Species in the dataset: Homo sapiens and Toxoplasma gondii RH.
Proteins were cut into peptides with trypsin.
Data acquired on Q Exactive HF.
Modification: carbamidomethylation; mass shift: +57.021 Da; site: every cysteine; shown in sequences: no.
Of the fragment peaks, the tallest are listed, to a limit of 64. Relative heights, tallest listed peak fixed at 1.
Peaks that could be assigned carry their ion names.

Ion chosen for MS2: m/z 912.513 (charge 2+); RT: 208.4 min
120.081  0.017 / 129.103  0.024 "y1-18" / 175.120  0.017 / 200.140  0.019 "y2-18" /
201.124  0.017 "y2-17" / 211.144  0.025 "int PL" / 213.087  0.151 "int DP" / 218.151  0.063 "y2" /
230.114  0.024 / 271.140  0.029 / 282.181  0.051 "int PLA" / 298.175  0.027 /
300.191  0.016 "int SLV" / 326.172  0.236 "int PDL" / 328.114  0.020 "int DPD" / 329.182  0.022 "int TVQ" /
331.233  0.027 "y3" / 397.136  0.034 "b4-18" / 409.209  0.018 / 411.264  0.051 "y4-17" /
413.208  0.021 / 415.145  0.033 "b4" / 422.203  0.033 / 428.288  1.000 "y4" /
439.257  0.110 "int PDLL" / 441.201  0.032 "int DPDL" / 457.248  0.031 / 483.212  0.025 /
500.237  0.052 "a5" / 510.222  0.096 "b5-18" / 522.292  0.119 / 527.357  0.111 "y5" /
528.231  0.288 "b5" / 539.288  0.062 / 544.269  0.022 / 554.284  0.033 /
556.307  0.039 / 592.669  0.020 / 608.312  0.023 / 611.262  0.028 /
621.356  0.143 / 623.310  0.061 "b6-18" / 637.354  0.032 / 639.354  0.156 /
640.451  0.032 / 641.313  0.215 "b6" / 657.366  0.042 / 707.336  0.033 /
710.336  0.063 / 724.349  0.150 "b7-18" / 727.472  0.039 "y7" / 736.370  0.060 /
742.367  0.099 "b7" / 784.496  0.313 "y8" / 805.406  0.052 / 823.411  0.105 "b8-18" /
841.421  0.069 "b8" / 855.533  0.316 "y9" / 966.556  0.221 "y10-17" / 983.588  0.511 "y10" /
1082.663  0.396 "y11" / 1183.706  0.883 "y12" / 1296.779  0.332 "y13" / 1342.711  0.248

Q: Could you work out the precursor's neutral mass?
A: The expression (m/z − 1.00728) × 2 evaluates to 1823.011 Da.

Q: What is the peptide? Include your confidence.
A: SDPDLLTVQAGSLVPLAK
Chance of being right: 99%

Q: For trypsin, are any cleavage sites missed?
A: No missed cleavages.

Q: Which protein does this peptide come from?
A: protein disulfide-isomerase (BN1205_035910, A0A0F7UTV2, Toxoplasma gondii), residues 340 to 357 (shared; other genes: 1).

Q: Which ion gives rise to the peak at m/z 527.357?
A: Ion y5 is the peak at m/z 527.357: the last 5 residues (VPLAK), charge 1+.

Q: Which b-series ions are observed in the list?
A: b4, b5, b6, b7 and b8.